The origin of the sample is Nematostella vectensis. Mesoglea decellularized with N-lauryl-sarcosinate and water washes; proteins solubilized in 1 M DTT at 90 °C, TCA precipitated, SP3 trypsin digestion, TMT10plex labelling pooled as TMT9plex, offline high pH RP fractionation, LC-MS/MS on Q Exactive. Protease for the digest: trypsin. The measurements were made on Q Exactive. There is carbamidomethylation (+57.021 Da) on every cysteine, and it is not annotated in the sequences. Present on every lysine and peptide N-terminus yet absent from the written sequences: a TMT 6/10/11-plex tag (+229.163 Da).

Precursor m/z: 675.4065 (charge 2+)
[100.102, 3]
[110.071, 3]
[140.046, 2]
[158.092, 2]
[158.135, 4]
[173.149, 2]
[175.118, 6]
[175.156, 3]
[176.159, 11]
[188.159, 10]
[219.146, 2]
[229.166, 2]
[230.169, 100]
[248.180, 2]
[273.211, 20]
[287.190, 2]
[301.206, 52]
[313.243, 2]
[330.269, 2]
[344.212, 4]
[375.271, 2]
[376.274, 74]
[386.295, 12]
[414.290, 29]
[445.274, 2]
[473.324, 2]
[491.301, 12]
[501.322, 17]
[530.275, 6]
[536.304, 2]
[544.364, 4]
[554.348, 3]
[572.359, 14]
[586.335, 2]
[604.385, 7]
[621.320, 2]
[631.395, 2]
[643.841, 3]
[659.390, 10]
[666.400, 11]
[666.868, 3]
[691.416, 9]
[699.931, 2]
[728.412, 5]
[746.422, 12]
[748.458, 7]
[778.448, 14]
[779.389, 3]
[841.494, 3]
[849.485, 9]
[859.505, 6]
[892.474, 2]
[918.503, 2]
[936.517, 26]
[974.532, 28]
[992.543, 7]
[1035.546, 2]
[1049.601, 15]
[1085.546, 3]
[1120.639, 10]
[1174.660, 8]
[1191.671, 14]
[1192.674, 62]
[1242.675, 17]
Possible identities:
#1 AISASSLDK (prob. 99%)
Modifications: only the fixed ones | Elemental formula: C53[13C]8H106N12[15N]2O19 | Error: +1.2 ppm | Bond coverage: 8 of 8 | Specificity: one end was not made by the enzyme | Stretches of unproven order: none
Fragment annotation:
y1 376.274
y2 491.301
y3 604.385
y4 691.416
y5 778.448
y6 849.485
y7 936.517
y8 1049.601
b1 301.206
b2 414.290
b3 501.322
b4 572.359
b5 659.390
b6 746.422
b7 859.505
b8 974.532
y7-H2O 918.503
b4-H2O 554.348
b6-H2O 728.412
b7-H2O 841.494
a1 273.211
a2 386.295
a3 473.324
a4 544.364
a5 631.395
precursor-H2O²⁺ 666.400
tag ion 230.169